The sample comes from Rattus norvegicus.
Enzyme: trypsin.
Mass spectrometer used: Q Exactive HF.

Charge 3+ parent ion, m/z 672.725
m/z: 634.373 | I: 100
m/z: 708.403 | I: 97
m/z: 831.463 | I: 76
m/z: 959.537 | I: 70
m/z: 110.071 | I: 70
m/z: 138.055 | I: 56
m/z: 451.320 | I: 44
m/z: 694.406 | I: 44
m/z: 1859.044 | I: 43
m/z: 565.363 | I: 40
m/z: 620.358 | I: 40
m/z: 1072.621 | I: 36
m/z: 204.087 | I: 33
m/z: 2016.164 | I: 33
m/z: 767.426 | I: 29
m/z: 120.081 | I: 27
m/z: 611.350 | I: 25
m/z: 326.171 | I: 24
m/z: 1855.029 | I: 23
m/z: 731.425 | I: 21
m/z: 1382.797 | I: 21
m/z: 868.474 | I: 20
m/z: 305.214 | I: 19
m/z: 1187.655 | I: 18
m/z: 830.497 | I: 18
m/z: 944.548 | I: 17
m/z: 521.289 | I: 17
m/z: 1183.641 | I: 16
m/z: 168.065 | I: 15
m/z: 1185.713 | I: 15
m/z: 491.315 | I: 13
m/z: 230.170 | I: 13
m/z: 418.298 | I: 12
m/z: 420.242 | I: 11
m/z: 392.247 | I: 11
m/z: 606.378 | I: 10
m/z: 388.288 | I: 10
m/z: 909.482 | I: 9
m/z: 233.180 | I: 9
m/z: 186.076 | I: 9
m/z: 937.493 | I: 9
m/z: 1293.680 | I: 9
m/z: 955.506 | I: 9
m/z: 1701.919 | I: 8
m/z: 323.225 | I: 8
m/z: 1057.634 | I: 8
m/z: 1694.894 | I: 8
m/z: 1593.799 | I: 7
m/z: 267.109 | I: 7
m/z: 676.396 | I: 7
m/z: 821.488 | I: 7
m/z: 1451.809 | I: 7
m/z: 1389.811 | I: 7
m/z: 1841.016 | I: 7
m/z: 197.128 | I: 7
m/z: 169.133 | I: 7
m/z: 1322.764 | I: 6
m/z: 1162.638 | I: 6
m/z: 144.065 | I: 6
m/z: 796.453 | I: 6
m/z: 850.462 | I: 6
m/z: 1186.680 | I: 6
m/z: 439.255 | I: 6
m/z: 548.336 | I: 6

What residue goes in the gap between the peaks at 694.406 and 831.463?
The two peaks differ by 137.057; this matches histidine (H), residue mass 137.059.

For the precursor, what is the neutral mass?
Computed: 2015.153 Da. Method: (m/z − 1.00728) × 3.

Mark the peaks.
m/z 451.320: y1 +K(tmtpro)
m/z 565.363: y2 +N
m/z 694.406: y3 +E
m/z 831.463: y4 +H
m/z 944.548: y5 +L
m/z 1057.634: y6 +L
m/z 1186.680: y7 +E
m/z 1382.797: y9 +PV
m/z 420.242: b1 +(tmtpro)-N(deam)
m/z 521.289: b2 +T
m/z 634.373: b3 +L
m/z 731.425: b4 +P
m/z 830.497: b5 +V
m/z 959.537: b6 +E
m/z 1072.621: b7 +L
m/z 1185.713: b8 +L
m/z 1322.764: b9 +H
m/z 1451.809: b10 +E
m/z 548.336: y2-NH3
m/z 676.396: y3-H2O
m/z 392.247: a1
m/z 606.378: a3
m/z 2016.164: precursor
m/z 169.133: internal-PV-CO
m/z 197.128: internal-PV
m/z 267.109: internal-HE
m/z 326.171: internal-PVE
m/z 439.255: internal-LPVE
m/z 110.071: imm H
m/z 305.214: intact tag

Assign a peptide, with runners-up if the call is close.
(tmtpro)-N(deam)TLPVELLHENK(tmtpro)
Estimated confidence: 99%

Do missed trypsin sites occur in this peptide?
It has none.

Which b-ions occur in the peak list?
b1, b2, b3, b4, b5, b6, b7, b8, b9 and b10.